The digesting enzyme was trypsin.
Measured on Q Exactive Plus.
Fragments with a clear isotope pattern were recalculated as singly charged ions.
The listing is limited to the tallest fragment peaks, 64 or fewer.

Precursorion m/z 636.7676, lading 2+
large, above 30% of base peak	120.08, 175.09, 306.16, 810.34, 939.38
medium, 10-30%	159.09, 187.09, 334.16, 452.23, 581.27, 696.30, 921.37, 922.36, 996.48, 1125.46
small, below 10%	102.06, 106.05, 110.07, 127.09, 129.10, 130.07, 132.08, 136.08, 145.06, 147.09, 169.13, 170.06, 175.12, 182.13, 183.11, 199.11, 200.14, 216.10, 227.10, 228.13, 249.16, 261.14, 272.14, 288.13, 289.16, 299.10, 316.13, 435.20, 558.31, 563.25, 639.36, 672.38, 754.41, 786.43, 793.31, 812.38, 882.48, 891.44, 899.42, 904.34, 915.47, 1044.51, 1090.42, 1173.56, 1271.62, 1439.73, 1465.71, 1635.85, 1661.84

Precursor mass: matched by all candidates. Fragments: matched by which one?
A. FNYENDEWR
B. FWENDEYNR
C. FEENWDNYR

B
Matched b and y ions per candidate: 2 for A, 9 for B and 3 for C.

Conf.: very high
Peak identities:
ion	m/z
immonium E	102.06
immonium F	120.08
immonium Y	136.08
immonium W	159.09
y1	175.12
y2-17	272.14
internal WE-28	288.13
y2	289.16
a2	306.16
internal WE	316.13
b2	334.16
a3	435.20
y3	452.23
y4	581.27
y5	696.30
y6-17	793.31
y6	810.34
y7-18	921.37
y7-17	922.36
y7	939.38
y8	1125.46